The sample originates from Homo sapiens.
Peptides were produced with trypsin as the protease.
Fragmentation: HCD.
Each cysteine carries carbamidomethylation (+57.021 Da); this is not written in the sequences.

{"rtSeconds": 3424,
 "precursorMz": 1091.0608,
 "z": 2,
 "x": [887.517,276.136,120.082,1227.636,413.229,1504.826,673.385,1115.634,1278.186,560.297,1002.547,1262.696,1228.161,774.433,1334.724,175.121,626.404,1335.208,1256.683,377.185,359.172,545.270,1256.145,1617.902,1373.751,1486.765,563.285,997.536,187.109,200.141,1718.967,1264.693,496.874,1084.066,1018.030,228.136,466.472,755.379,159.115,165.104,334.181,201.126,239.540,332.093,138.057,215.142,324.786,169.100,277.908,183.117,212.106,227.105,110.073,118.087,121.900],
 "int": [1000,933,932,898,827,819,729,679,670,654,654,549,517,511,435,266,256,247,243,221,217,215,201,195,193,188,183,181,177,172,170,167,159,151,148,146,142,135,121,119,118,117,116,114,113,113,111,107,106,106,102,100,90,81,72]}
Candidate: SVFQTINQFLDLTLFTHR at M+1 0.90
Molecular formula: C101H154N26O28; Theoretical neutral mass: 2179.1426 Da; Explained intensity: 65%; Cleavages seen: 13 of 17; Protein match: Monocarboxylate transporter 1 (SLC16A1, P53985); Measured neutral mass: 2180.107 Da (M+1 peak)
Matched peaks: {"110.073": "immonium H", "120.082": "immonium F", "159.115": "a2", "169.100": "b2-H2O", "175.121": "y1", "187.109": "b2", "200.141": "internal IN-CO", "215.142": "internal TI", "228.136": "internal IN", "276.136": "internal FQ", "334.181": "b3", "359.172": "internal FQT-H2O", "377.185": "internal FQT", "413.229": "y3", "545.270": "b5-H2O", "560.297": "y4", "563.285": "b5", "673.385": "y5", "774.433": "y6", "887.517": "y7", "997.536": "y16²⁺", "1002.547": "y8", "1115.634": "y9", "1262.696": "y10", "1373.751": "y11-NH3", "1504.826": "y12", "1617.902": "y13"}